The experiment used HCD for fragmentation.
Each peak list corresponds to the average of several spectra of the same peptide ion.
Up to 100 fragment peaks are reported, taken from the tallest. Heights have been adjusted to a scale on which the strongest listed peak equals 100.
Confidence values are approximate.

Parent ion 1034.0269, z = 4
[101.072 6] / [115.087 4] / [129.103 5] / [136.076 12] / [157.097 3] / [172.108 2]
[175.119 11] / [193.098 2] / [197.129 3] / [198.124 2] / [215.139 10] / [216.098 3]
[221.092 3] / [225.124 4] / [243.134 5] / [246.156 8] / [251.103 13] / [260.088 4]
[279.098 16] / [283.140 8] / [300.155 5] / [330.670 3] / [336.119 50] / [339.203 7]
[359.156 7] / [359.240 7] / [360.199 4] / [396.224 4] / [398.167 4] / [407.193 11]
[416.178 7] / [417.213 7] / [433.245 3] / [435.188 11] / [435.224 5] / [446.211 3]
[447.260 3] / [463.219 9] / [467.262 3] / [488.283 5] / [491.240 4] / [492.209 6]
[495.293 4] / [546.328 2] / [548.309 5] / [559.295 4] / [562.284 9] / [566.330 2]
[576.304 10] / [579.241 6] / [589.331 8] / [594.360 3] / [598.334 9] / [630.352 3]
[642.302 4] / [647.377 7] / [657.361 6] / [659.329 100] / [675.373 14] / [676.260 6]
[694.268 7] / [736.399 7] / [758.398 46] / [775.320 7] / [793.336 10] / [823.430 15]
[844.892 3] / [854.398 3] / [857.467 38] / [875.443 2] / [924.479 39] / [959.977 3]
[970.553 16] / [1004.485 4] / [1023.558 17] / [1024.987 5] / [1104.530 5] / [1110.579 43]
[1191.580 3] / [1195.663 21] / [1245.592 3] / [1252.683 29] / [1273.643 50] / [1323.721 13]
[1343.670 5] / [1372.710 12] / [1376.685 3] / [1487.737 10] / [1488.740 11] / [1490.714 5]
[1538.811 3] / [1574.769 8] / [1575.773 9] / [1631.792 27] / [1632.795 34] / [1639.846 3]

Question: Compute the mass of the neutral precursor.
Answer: Mass (neutral) 4132.078 Da, computed as (m/z − 1.00728) × 4.

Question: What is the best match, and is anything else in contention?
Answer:
* ELGYLVPQPDHVTVETTGIDSEITSQAGPQLVVPAMNAR (99%)

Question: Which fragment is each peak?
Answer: 175.119 [y_1], 246.156 [y_2], 360.199 [y_3], 491.240 [y_4], 659.329 [y_6], 758.398 [y_7], 857.467 [y_8], 970.553 [y_9], 1195.663 [y_11], 598.334 [y_11++], 1252.683 [y_12], 1323.721 [y_13], 1538.811 [y_15], 1639.846 [y_16], 243.134 [b_2], 300.155 [b_3], 463.219 [b_4], 576.304 [b_5], 675.373 [b_6], 642.302 [y_6-NH3], 225.124 [b_2-H2O], 657.361 [b_6-H2O], 959.977 [b_18-H2O++], 215.139 [a_2], 435.224 [a_4], 548.309 [a_5], 647.377 [a_6], 283.140 [int GPQ], 339.203 [int PQL], 396.224 [int GPQL], 433.245 [int GYLV], 447.260 [int LGYL], 101.072 [imm. Q], 136.076 [imm. Y]